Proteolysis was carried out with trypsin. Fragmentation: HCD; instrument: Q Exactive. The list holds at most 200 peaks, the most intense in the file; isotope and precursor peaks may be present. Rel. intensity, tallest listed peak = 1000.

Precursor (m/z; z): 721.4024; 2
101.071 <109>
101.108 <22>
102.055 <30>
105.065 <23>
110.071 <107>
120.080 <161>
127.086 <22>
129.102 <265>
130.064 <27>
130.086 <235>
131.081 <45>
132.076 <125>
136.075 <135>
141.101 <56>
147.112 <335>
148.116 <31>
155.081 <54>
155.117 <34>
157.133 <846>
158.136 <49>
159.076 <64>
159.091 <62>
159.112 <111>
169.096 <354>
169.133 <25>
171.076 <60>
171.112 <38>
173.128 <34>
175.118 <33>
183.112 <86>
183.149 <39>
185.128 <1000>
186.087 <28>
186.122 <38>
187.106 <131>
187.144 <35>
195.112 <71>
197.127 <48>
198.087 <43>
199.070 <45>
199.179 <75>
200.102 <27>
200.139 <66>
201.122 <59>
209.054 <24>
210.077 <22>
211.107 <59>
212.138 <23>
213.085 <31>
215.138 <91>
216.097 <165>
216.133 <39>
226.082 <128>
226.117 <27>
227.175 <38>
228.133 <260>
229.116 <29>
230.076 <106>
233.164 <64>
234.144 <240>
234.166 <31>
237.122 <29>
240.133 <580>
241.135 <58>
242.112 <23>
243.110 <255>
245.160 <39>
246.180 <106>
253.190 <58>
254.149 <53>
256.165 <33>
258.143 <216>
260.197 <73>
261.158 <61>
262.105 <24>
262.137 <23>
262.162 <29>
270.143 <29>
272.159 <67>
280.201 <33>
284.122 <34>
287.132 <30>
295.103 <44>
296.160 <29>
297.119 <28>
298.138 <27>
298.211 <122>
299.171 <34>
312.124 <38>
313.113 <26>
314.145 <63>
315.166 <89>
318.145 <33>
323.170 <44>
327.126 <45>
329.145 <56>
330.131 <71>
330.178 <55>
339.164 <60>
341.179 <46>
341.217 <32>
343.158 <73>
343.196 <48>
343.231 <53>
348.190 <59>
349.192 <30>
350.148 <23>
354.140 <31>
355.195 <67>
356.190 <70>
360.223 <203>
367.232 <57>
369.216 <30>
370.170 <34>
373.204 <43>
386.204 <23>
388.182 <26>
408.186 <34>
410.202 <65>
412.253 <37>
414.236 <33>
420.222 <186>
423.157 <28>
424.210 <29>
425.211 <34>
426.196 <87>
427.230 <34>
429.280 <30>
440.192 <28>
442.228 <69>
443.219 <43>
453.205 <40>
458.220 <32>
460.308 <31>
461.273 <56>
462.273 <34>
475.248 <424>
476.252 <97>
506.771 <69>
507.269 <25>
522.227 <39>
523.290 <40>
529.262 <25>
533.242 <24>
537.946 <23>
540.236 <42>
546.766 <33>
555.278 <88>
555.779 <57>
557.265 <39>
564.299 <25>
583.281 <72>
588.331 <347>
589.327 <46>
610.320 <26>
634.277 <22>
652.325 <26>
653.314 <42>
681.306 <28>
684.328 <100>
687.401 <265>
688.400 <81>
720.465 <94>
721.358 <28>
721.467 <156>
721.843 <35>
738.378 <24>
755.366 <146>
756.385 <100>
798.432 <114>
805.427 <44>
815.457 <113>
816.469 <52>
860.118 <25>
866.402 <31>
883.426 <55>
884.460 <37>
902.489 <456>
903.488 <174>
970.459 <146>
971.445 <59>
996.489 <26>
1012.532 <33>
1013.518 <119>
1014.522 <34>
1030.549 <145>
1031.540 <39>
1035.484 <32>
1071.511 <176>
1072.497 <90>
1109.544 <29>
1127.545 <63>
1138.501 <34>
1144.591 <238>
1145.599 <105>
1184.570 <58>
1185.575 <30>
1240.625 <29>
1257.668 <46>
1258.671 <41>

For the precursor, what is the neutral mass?
Using (m/z − 1.00728) × 2, the mass is 1440.790 Da.

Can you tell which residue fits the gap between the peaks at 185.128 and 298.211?
The peaks are 113.083 apart, matching leucine or isoleucine (L/I) with residue mass 113.084.

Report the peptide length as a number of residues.
13 residues long.

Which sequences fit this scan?
ALINQSQVIDNVK
Conf.: near certain, 99%

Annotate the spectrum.
147.112 y1+, 246.180 y2+, 360.223 y3+, 475.248 y4+, 588.331 y5+, 687.401 y6+, 815.457 y7+, 902.489 y8+, 1030.549 y9+, 1144.591 y10+, 1257.668 y11+, 185.128 b2+, 298.211 b3+, 412.253 b4+, 129.102 y1-H2O+, 130.086 y1-NH3+, 343.196 y3-NH3+, 458.220 y4-NH3+, 798.432 y7-NH3+, 1012.532 y9-H2O+, 1013.518 y9-NH3+, 506.771 y9-H2O++, 280.201 b3-H2O+, 523.290 b5-NH3+, 610.320 b6-NH3+, 738.378 b7-NH3+, 157.133 a2+, 198.087 int(QS-H2O), 199.179 int(LI-CO), 200.139 int(IN-CO), 201.122 int(ID-CO), 216.097 int(QS), 227.175 int(LI), 228.133 int(IN), 229.116 int(ID), 230.076 int(DN), 243.110 int(NQ), 315.166 int(SQV), 329.145 int(DNV), 341.217 int(LIN), 343.158 int(IDN), 356.190 int(INQ), 442.228 int(VIDN), 443.219 int(INQS), 101.071 imm(Q), 101.108 imm(K), 148.116 y1+ iso1, 158.136 a2+ iso1, 476.252 y4+ iso1, 507.269 y9-H2O++ iso1, 688.400 y6+ iso1, 903.488 y8+ iso1, 1014.522 y9-NH3+ iso1, 1145.599 y10+ iso1, 1258.671 y11+ iso1

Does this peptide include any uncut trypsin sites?
No site was missed.